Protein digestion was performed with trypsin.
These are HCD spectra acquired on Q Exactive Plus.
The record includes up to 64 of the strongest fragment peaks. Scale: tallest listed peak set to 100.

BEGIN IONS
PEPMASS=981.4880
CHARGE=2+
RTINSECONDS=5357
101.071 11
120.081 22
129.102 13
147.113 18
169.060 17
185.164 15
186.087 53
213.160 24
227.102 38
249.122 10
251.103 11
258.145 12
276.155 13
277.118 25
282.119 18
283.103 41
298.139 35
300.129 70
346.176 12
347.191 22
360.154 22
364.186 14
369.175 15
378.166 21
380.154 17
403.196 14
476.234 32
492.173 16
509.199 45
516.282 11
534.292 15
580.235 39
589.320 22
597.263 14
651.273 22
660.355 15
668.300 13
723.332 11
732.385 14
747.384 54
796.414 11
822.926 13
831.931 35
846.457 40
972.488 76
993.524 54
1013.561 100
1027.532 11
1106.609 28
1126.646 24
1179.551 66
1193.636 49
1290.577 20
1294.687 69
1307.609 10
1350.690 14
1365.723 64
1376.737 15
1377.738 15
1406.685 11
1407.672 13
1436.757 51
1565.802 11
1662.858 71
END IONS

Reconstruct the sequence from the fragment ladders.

Precursor at m/z 981.4880 and 2+, hence neutral mass 1960.961 Da.

y ladder (C-terminus first), start = water + proton (19.018):
y1 147.113: +128.095 = K
y2 276.155: +129.042 = E
y3 347.191: +71.036 = A
y4 476.234: +129.043 = E
y5 589.320: +113.086 = L/I
y6 660.355: +71.035 = A
y7 747.384: +87.029 = S
y8 846.457: +99.073 = V
y9 993.524: +147.067 = F
y10 1106.609: +113.085 = L/I
y11 1193.636: +87.027 = S
y12 1294.687: +101.051 = T
y13 1365.723: +71.036 = A
y14 1436.757: +71.034 = A
y15 1565.802: +129.045 = E
y16 1662.858: +97.056 = P
The whole peptide (MH+) lies 299.11 above the last y ion, matching an open gap

b ions read from the N-terminal end; the starting point is a proton (1.007):
b2 186.087: +185.080 = a gap consistent with A + N, or G + Q
b3 300.129: +114.042 = N
b(n) 597.263: +297.134 = an open gap
b(n) 668.300: +71.037 = A

So far the sequence reads {185.080}NPEAATSLFVSALEAEK, with masses in place of the unread parts. Any L could be I.

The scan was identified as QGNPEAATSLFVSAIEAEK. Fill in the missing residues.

Gap 185.080 -> QG (185.080)
Whole peptide: calculated 1960.974 Da, measured 1960.961.

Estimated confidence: probable, 90%
Fragment assignments:
101.071: a1
120.081: F immonium
129.102: y1-H2O
147.113: y1
169.060: b2-NH3
186.087: b2
227.102: PE internal
258.145: y2-H2O
276.155: y2
282.119: b3-H2O
283.103: b3-NH3
298.139: PEA internal
300.129: b3
347.191: y3
369.175: PEAA internal
380.154: b4-NH3
476.234: y4
509.199: b5-NH3
580.235: b6-NH3
589.320: y5
597.263: b6
651.273: b7-NH3
660.355: y6
668.300: b7
747.384: y7
822.926: y16-H2O++
831.931: y16++
846.457: y8
972.488: precursor-H2O++
993.524: y9
1106.609: y10
1193.636: y11
1294.687: y12
1365.723: y13
1436.757: y14
1565.802: y15
1662.858: y16